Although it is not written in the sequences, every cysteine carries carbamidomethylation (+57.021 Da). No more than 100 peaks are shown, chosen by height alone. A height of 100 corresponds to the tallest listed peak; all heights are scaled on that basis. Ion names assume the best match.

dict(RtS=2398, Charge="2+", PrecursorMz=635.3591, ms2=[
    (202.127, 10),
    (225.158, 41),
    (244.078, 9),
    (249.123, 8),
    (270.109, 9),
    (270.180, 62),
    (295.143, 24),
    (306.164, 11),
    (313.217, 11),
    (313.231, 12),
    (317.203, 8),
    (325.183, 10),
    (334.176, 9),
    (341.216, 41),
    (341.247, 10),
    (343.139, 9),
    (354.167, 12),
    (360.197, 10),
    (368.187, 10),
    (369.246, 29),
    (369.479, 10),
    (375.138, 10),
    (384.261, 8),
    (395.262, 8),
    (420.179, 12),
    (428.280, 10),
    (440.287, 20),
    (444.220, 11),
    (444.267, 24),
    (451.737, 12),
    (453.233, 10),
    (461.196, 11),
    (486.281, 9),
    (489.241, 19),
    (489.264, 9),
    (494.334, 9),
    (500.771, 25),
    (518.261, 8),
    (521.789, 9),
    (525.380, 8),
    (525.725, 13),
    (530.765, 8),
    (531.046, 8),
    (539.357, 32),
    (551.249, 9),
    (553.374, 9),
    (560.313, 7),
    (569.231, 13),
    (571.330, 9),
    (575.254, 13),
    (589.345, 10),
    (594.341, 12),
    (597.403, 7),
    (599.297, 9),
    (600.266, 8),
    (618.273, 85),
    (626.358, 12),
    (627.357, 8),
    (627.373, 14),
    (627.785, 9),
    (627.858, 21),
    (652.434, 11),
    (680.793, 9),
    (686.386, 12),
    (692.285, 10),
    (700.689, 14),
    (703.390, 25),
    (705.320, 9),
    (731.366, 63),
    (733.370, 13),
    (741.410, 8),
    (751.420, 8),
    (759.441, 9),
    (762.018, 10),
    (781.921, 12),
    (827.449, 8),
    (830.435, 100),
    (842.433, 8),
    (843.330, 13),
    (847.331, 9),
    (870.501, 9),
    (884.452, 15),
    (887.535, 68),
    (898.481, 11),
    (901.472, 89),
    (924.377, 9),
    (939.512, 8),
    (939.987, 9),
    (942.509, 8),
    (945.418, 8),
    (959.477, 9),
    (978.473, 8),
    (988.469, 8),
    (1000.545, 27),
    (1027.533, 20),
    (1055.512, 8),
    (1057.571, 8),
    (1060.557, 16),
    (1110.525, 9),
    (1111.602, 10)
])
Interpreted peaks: y_3 +QGR at 360.20, y_4 +E at 489.24, y_5 +E at 618.27, y_6 +L at 731.37, y_7 +V at 830.44, y_8 +A at 901.47, y_9 +V at 1000.55, y_9^2+ at 500.77, b_3 +GLV at 270.18, b_4 +V at 369.25, b_5 +A at 440.29, b_6 +V at 539.36, b_7 +L at 652.43, y_5-18 at 600.27, y_8-17 at 884.45, parent-18^2+ at 626.36
Possible peptides:
1) GLVVAVLEEQGR - high
Theoretical neutral mass: 1268.7089 Da
Precursor error: -4.1 ppm
Cleavages seen: 7 of 11
Measured neutral mass: 1268.704 Da
Stretches of unproven order: G1-V3, Q10-R12

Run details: Origin (species): Caulobacter vibrioides NA1000. Sample details: strain: NA1000; medium: PYE. Protease used: trypsin. The mass spectrometer used for acquisition was timsTOF Pro.